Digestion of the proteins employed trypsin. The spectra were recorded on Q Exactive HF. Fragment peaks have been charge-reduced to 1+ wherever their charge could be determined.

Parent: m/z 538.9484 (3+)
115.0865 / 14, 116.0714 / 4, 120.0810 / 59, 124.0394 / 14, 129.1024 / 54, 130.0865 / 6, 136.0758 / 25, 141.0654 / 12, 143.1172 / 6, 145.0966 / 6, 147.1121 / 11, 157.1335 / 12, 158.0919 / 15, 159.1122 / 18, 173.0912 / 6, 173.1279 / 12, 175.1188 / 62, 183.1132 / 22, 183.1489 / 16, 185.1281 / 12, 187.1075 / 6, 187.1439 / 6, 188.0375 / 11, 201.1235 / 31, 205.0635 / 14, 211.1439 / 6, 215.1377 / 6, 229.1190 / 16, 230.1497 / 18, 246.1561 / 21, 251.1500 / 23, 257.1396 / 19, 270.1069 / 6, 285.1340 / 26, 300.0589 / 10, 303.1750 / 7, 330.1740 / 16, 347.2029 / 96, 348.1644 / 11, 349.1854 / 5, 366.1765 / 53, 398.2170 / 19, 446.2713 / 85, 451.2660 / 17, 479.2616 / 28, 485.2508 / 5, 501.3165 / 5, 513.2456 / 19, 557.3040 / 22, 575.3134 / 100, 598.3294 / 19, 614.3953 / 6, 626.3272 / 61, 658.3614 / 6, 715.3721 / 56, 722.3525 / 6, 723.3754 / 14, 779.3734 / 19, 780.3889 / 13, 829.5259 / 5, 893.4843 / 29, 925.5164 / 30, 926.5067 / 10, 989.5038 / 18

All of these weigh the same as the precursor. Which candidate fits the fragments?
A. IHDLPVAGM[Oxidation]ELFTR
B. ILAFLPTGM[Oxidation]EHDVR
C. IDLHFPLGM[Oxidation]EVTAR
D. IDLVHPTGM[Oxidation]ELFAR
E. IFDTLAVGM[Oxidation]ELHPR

IDLHFPLGM[Oxidation]EVTAR, candidate C. The b and y ions that match come to 4 for A, 1 for B, 13 for C, 3 for D and 1 for E.

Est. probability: 95%
Peak assignments: 575.3134 y(5) | 347.2029 y(3) | 446.2713 y(4) | 175.1188 y(1) | 626.3272 b(5) | 120.0810 F immonium | 715.3721 y(7)-CH4SO | 366.1765 internal DLH | 201.1235 a(2) | 893.4843 b(8) | 479.2616 b(4) | 285.1340 internal HF | 251.1500 internal LH | 557.3040 y(5)-H2O | 246.1561 y(2) | 398.2170 internal LHF | 779.3734 y(7) | 513.2456 internal DLHF | 598.3294 a(5) | 257.1396 internal HF-CO | 989.5038 y(9) | 451.2660 a(4) | 330.1740 y(3)-NH3 | 183.1489 internal PL-CO | 229.1190 b(2) | 158.0919 y(1)-NH3 | 205.0635 internal GM[Oxidation] | 723.3754 b(6) | 173.0912 internal TA | 722.3525 y(6) | 211.1439 internal PL | 145.0966 internal TA-CO